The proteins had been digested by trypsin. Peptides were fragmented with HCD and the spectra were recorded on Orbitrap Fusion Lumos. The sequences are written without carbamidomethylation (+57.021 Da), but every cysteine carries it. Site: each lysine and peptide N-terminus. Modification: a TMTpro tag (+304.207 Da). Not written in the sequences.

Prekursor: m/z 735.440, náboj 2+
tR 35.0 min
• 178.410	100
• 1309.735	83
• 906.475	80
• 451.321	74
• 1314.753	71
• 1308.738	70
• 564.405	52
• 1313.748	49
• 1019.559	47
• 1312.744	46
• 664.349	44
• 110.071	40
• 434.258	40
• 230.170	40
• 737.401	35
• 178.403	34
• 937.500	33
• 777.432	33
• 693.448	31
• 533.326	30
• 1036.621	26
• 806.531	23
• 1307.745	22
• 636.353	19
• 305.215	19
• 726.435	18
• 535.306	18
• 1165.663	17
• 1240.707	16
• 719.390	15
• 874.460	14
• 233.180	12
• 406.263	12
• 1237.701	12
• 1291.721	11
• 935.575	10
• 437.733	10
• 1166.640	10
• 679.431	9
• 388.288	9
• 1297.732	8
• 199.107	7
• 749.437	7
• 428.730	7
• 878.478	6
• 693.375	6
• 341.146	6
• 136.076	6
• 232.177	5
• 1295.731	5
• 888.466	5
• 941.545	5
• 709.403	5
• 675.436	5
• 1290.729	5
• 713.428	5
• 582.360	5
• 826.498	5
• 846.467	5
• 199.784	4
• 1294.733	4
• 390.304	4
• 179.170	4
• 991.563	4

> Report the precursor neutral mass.
The expression (m/z − 1.00728) × 2 evaluates to 1468.865 Da.

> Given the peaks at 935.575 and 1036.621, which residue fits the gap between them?
Gap of 101.046 observed, consistent with residue mass 101.048 for threonine (T).

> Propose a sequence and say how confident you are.
ETELELK (0.99)

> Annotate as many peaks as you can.
305.215 intact tag | 406.263 a1 | 434.258 b1 | 451.321 y1 | 535.306 b2 | 564.405 y2 | 636.353 a3 | 664.349 b3 | 675.436 y3-H2O | 693.448 y3 | 726.435 precursor-H2O 2+ | 749.437 a4 | 777.432 b4 | 806.531 y4 | 878.478 a5 | 888.466 b5-H2O | 906.475 b5 | 935.575 y5 | 991.563 a6 | 1019.559 b6 | 1036.621 y6